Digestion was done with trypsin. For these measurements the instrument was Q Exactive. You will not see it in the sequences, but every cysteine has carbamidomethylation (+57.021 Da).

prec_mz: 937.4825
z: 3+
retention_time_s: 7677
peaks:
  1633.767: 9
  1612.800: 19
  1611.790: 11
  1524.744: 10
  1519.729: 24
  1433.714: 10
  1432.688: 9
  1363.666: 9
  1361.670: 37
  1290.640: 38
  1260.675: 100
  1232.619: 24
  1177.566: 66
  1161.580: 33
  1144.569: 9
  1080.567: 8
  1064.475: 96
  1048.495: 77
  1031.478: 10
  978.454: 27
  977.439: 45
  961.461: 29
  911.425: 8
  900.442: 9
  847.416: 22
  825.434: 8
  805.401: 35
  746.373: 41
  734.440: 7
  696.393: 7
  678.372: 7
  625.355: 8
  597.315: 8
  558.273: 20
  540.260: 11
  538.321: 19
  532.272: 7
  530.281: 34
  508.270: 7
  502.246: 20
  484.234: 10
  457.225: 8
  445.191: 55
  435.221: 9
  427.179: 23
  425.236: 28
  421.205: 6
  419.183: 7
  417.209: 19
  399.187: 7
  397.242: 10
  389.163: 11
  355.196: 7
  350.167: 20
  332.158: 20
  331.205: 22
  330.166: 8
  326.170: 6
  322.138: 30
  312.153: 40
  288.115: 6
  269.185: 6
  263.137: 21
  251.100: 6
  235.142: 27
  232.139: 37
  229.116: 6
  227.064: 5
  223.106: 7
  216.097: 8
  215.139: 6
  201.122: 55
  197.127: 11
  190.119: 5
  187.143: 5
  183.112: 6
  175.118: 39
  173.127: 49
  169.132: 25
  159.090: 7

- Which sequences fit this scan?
  #1 SIEDLPVPVDILSAEALSNTGQTEVGR (confidence 0.99)

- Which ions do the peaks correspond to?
  169.132 = int. PV-CO; 173.127 = a2; 175.118 = y1; 183.112 = b2-H2O; 197.127 = int. PV; 201.122 = b2; 216.097 = int. NT; 229.116 = int. DL; 232.139 = y2; 288.115 = int. SAE; 312.153 = b3-H2O; 326.170 = int. DLP; 330.166 = b3; 331.205 = y3; 425.236 = int. DLPV; 427.179 = b4-H2O; 445.191 = b4; 508.270 = int. PVPVD; 530.281 = a5; 538.321 = int. PVDIL; 540.260 = b5-H2O; 558.273 = b5; 625.355 = int. PVDILS; 746.373 = y7; 847.416 = y8; 961.461 = y9; 1031.478 = y10-NH3; 1048.495 = y10; 1144.569 = y11-NH3; 1161.580 = y11; 1232.619 = y12; 1361.670 = y13; 1432.688 = y14; 1519.729 = y15
Looks chimeric with: YVSYALLSGDSSVLEDR (2+), giving 263.137 = b2; 350.167 = b3; 419.183 = y3; 532.272 = y4; 805.401 = y7; 1064.475 = y10; 1177.566 = y11; 1290.640 = y12; 1524.744 = y14